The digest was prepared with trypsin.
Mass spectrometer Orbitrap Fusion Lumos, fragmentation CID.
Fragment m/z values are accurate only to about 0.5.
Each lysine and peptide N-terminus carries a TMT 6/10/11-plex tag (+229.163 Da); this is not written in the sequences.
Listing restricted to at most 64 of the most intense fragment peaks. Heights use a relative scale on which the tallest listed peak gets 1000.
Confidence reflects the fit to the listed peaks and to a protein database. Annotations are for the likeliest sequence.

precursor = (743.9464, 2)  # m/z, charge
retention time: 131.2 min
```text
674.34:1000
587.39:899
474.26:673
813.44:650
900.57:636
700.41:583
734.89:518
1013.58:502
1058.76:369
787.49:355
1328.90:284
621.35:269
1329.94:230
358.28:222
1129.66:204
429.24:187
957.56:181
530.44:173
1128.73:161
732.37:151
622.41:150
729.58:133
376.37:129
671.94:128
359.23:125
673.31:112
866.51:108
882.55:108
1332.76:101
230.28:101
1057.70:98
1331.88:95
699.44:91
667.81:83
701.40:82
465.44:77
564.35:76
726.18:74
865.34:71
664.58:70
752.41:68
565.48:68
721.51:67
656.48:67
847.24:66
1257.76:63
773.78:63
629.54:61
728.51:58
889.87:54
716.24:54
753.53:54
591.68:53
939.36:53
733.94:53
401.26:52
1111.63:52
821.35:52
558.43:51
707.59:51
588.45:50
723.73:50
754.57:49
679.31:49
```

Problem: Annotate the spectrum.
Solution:
m/z 376.37: y1 +K
m/z 530.44: y3 +PG
m/z 674.34: y5 +SG
m/z 787.49: y6 +I
m/z 900.57: y7 +L
m/z 1013.58: y8 +L
m/z 1128.73: y9 +D
m/z 474.26: b2 +ED
m/z 700.41: b4 +LL
m/z 813.44: b5 +I
m/z 957.56: b7 +SG
m/z 358.28: y1-H2O
m/z 656.48: y5-H2O
m/z 587.39: y4 or b3
m/z 882.55: b6-H2O or y7-H2O
m/z 734.89: parent-H2O^2
m/z 701.40: b4+i

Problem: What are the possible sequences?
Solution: EDLLISGPGK
Posterior probability: 0.99